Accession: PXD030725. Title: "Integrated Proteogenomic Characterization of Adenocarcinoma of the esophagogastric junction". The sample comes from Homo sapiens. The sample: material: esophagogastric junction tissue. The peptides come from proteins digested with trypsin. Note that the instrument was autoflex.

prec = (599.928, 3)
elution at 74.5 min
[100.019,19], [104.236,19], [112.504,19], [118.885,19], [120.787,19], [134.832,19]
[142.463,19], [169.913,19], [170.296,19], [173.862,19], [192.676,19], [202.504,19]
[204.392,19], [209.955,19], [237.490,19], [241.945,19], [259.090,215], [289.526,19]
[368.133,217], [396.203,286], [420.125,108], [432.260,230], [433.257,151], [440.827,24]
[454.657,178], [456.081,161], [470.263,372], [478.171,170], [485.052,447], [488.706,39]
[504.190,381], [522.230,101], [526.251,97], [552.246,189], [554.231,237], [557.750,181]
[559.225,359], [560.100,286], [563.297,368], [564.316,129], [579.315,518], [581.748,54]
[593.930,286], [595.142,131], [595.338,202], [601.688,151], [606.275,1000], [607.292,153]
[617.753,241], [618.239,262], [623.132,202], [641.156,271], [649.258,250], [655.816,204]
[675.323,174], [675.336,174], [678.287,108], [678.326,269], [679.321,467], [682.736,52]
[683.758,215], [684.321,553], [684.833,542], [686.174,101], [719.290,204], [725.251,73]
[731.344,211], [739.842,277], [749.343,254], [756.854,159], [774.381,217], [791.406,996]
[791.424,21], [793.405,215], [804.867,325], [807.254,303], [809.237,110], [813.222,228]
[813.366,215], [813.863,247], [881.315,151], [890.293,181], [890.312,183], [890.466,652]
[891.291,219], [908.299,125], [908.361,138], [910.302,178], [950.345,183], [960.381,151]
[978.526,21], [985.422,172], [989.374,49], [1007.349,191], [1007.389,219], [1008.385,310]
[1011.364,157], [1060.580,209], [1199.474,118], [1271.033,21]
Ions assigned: 563.30 [y5], 791.41 [y7 +DI], 396.20 [y7++], 1007.39 [b10], 774.38 [y7-NH3], 989.37 [b10-H2O], 593.93 [precursor-H2O+++]
Rank 1: GTSDISDESDDIEISSK, probability 60%
Observed mass: 1796.762 Da